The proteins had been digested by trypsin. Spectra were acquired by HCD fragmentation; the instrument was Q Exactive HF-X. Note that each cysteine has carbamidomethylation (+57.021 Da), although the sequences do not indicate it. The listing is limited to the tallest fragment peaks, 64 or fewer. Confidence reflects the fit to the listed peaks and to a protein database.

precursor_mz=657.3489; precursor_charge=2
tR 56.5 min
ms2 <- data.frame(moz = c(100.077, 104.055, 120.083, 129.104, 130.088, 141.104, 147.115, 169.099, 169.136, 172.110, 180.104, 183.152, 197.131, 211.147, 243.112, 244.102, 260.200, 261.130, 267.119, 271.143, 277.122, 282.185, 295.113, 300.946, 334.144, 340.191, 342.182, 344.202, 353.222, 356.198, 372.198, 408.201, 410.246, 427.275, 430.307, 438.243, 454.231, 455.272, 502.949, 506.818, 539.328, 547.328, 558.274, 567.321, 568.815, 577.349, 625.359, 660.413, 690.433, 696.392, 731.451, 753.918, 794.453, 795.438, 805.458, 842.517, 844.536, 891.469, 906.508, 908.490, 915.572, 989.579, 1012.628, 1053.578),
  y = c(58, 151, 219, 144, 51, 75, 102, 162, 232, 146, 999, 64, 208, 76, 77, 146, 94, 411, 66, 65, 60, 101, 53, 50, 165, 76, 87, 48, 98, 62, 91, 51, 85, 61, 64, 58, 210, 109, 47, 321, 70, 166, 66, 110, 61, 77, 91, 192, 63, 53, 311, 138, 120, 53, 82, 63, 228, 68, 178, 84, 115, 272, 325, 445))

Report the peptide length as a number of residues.
The peptide has 11 residues.

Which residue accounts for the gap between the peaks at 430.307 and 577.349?
That is a gap of 147.042, so it matches methionine (M) with oxidation (residue mass 147.035).

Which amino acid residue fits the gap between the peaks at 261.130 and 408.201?
Peak-to-peak difference 147.071; matches phenylalanine (F), residue mass 147.068.

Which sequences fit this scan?
LM[Oxidation]FTDIM[Oxidation]GIIK (prob. 90%)

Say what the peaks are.
* 104.055 = M immonium
* 120.083 = F immonium
* 129.104 = y1-H2O
* 130.088 = y1-NH3
* 147.115 = y1
* 197.131 = b2-CH4SO
* 260.200 = y2
* 261.130 = b2
* 344.202 = b3-CH4SO
* 408.201 = b3
* 430.307 = y4
* 577.349 = y5
* 625.359 = p-CH4SO^2
* 690.433 = y6
* 805.458 = y7
* 906.508 = y8
* 989.579 = y9-CH4SO
* 1053.578 = y9

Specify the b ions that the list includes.
b2 and b3.

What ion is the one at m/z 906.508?
At m/z 906.508: y8, corresponding to the last 8 residues (TDIMGIIK), charge 1+.

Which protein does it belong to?
Glutamine synthetase (glnA, A0AAW8RGU0, Carnobacterium divergens), residues 23 to 33; number of other genes with the same peptide: 1.

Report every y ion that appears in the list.
y1, y2, y4, y5, y6, y7, y8 and y9.